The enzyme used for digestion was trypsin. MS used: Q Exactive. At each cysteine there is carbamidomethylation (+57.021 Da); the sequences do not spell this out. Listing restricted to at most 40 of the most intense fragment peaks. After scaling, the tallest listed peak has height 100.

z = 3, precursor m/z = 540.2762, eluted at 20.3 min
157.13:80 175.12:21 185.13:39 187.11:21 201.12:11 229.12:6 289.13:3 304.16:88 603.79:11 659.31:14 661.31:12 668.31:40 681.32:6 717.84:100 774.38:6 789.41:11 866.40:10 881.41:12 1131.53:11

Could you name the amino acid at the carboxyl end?
R = arginine.

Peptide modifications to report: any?
No modifications to list.

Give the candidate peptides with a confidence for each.
ALVEECKKELDER
P(correct): 99%

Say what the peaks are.
a2+ at 157.13 | y1+ at 175.12 | b2+ at 185.13 | int VE-CO at 201.12 | int VE at 229.12 | int CK at 289.13 | y2+ at 304.16 | y9++ at 603.79 | y10-H2O++ at 659.31 | y5+ at 661.31 | y10++ at 668.31 | y11++ at 717.84 | y12++ at 774.38 | y6+ at 789.41

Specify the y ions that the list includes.
y1, y2, y5, y6, y9, y10, y11 and y12.

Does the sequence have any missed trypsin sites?
2; cleavage was missed after K7 and K8.

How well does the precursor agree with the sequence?
The deviation from the calculated m/z of 540.2750 is +2.2 ppm.